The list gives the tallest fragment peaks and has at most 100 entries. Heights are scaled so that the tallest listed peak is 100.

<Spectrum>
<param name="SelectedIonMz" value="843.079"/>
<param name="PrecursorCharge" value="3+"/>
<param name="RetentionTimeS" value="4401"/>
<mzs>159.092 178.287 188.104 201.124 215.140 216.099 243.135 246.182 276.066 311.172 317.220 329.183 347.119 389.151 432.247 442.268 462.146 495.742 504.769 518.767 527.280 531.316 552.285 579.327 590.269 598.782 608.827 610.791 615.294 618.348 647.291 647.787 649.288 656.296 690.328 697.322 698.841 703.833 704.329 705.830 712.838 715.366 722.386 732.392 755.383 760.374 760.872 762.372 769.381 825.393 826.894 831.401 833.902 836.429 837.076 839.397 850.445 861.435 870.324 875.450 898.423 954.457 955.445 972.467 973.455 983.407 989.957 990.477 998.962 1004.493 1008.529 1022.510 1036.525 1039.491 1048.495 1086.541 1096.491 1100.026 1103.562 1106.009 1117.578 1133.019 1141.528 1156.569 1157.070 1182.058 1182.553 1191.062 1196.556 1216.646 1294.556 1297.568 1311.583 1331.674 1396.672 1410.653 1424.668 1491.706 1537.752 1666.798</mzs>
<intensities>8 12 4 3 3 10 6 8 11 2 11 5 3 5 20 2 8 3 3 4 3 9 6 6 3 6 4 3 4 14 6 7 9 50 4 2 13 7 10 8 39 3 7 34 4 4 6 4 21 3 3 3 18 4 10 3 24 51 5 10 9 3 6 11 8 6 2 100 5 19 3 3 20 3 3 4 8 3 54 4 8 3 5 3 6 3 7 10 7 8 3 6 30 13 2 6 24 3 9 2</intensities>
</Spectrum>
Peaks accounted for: 159.09 imm W, 188.10 a2, 215.14 int TL, 216.10 b2, 243.14 int LE, 246.18 y2, 276.07 int C[+57.0215]D, 311.17 b3-H2O, 317.22 y3, 329.18 b3, 347.12 int WC[+57.0215], 389.15 int C[+57.0215]DL, 432.25 y4, 442.27 b4, 462.15 int WC[+57.0215]D, 495.74 y9(2+), 518.77 b8(2+), 531.32 y5, 552.29 y10(2+), 579.33 b5, 590.27 b9-NH3(2+), 598.78 b9(2+), 608.83 y11(2+), 618.35 y6, 647.29 b10-H2O(2+), 647.79 b10-NH3(2+), 656.30 b10(2+), 703.83 b11-H2O(2+), 704.33 b11-NH3(2+), 712.84 b11(2+), 715.37 y7-NH3, 722.39 b6, 732.39 y7, 760.37 b12-H2O(2+), 760.87 b12-NH3(2+), 769.38 b12(2+), 825.39 b13-NH3(2+), 833.90 b13(2+), 837.08 parent-H2O(3+), 839.40 y14(2+), 850.45 b7, 861.44 y8, 898.42 b14(2+), 955.45 b15(2+), 972.47 y9-H2O, 973.46 y9-NH3, 989.96 b16-H2O(2+), 990.48 y9, 998.96 b16(2+), 1008.53 a8, 1036.53 b8, 1039.49 b17-H2O(2+), 1048.50 b17(2+), 1086.54 y10-NH3, 1100.03 y18(2+), 1103.56 y10, 1106.01 b18(2+), 1133.02 b19-NH3(2+), 1141.53 b19(2+), 1156.57 y19(2+), 1157.07 y19(2+)+i, 1182.06 b20-H2O(2+), 1182.55 b20-NH3(2+), 1191.06 b20(2+), 1196.56 b9, 1216.65 y11, 1294.56 b10-NH3, 1311.58 b10, 1331.67 y12, 1396.67 a11, 1424.67 b11, 1491.71 y13, 1537.75 b12, 1666.80 b13
Call: NTLLHE[+14.0157]QWC[+57.0215]DLLEENSVDAVK 90%
Mods: methylation on E6 and carbamidomethylation on C9; Calculated mass: 2526.2061 Da; Backbone bonds with an ion: 19 of 20; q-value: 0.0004; From protein: DNA-directed RNA polymerase subunit beta' (rpoC, P0A8T8); Location: 861-881; Order not shown by the fragments: N1-T2

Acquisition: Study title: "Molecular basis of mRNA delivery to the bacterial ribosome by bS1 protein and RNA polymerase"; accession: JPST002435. The sample material stems from Escherichia coli. The sample: fraction: peptide SEC fraction 8. Cleavage enzyme: trypsin. For these measurements the instrument was Orbitrap Fusion Lumos and fragmentation was done by HCD.